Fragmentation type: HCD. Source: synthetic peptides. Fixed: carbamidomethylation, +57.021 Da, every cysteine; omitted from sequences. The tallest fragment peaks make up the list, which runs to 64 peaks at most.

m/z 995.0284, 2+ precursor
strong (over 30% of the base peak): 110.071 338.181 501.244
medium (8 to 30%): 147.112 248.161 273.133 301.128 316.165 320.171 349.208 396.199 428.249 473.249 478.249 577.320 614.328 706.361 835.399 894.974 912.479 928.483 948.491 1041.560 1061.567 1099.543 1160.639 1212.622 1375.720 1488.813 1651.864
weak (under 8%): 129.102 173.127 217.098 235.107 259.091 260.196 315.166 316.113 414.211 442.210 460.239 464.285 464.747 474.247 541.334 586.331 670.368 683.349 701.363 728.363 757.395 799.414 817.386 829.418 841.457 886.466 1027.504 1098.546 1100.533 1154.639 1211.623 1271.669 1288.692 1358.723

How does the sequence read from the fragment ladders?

The uncharged mass of the precursor at m/z 995.0284 (2+) is 1988.042 Da.

y series, C-terminal residue first, counted from water plus a proton (19.018):
y1 147.112: +128.094 = K
y2 248.161: +101.049 = T
y3 349.208: +101.047 = T
y4 478.249: +129.041 = E
y5 577.320: +99.071 = V
y6 706.361: +129.041 = E
y7 835.399: +129.038 = E
y8 948.491: +113.092 = L/I
y9 1061.567: +113.076 = L/I
y10 1160.639: +99.072 = V
y11 1288.692: +128.053 = Q
y12 1375.720: +87.028 = S
y13 1488.813: +113.093 = L/I
y14 1651.864: +163.051 = Y
MH+ exceeds the last y ion by 337.19, corresponding to an unresolved gap

Stepping through the b ions from the N-terminus, beginning from a proton (1.007):
b? 338.181: +337.174 = an unresolved gap
b? 501.244: +163.063 = Y
b? 614.328: +113.084 = L/I
b? 701.363: +87.035 = S
b? 829.418: +128.055 = Q
b? 928.483: +99.065 = V
b? 1041.560: +113.077 = L/I
b? 1154.639: +113.079 = L/I

From these steps alone: [337.174]YLSQVLLEEVETTK. Any L could be I.

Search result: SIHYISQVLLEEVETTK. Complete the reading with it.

SIH weighs 337.175, for the gap of 337.174.
Peptide mass: 1988.047 Da (calculated).

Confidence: 99%
What each peak is:
147.11  y1
248.16  y2
349.21  y3
478.25  y4
577.32  y5
706.36  y6
835.40  y7
948.49  y8
1061.57  y9
1160.64  y10
1288.69  y11
1375.72  y12
1488.81  y13
1651.86  y14
894.97  y15²⁺
338.18  b3
501.24  b4
614.33  b5
701.36  b6
829.42  b7
928.48  b8
464.75  b8²⁺
1041.56  b9
1154.64  b10
129.10  y1-H2O
460.24  y4-H2O
817.39  y7-H2O
1271.67  y11-NH3
886.47  y15-NH3²⁺
320.17  b3-H2O
683.35  b6-H2O
173.13  a2
473.25  a4
586.33  a5
259.09  EE internal
273.13  HY-CO internal
301.13  HY internal
315.17  SQV internal
414.21  IHY internal
428.25  ISQV internal
110.07  Imm-H